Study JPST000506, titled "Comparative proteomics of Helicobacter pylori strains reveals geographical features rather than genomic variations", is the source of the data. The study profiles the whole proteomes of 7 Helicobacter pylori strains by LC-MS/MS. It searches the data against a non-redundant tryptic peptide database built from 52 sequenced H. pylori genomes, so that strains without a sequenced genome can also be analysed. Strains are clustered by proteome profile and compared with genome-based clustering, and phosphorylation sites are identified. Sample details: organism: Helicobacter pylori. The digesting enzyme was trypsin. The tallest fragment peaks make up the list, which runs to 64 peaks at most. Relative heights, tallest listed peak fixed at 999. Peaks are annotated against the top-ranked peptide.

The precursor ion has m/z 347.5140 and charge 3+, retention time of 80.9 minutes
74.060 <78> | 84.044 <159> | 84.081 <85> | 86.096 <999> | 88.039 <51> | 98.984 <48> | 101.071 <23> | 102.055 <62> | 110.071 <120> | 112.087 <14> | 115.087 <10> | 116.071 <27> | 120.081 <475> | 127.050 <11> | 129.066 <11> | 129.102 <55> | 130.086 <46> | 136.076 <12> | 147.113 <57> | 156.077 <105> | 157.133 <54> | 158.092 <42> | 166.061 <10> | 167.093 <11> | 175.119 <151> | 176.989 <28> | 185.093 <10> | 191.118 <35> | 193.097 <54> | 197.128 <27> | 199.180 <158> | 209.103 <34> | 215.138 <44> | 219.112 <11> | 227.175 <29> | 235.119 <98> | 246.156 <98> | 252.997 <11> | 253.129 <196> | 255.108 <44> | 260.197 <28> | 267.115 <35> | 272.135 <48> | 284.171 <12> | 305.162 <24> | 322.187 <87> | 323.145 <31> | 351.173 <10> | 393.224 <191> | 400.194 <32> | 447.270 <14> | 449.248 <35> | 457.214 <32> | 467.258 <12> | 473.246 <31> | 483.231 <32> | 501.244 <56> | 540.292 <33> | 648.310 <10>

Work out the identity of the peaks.
74.060 imm(T) | 84.044 imm(Q-NH3) | 88.039 a1 | 101.071 imm(Q) | 112.087 imm(R-NH3) | 120.081 imm(F) | 158.092 y1-NH3 | 175.119 y1 | 255.108 b2-NH3 | 272.135 b2 | 305.162 y2-NH3 | 322.187 y2 | 351.173 b6-H2O^2 | 393.224 y3 | 400.194 b3 | 473.246 a4 | 483.231 b4-H2O | 501.244 b4 | 540.292 y4 | 648.310 b5

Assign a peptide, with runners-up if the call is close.
DRQTFAFR
How sure: firm

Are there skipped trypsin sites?
1 missed, following R2.